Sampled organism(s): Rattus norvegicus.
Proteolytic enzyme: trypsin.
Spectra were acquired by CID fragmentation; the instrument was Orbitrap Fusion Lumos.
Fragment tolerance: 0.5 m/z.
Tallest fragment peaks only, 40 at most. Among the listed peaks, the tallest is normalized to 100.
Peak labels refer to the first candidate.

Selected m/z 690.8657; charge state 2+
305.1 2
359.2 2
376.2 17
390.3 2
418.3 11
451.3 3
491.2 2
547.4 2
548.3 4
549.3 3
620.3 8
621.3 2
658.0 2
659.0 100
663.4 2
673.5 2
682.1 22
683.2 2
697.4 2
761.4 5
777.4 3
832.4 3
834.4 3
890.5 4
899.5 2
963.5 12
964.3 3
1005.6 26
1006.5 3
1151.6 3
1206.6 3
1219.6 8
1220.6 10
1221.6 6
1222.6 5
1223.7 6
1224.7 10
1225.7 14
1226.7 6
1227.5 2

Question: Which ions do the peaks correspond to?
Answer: 376.2 = y3 +SNR, 832.4 = y7, 963.5 = y8 +M, 418.3 = b1 +[+304.2071]-L, 663.4 = b3 +MN, 777.4 = b4 +N, 890.5 = b5 +L, 1005.6 = b6 +D, 1206.6 = b8 +SN, 359.2 = y3-NH3, 390.3 = a1, 682.1 = precursor-H2O²⁺, 964.3 = y8 M+1, 1006.5 = b6 M+1

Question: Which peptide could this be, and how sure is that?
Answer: [+304.2071]-LMNNLDSNR, probability 99%

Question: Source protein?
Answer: Protein S100-A4 (S100a4, P05942), residues 58 to 66.

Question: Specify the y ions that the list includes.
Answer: y3, y7 and y8.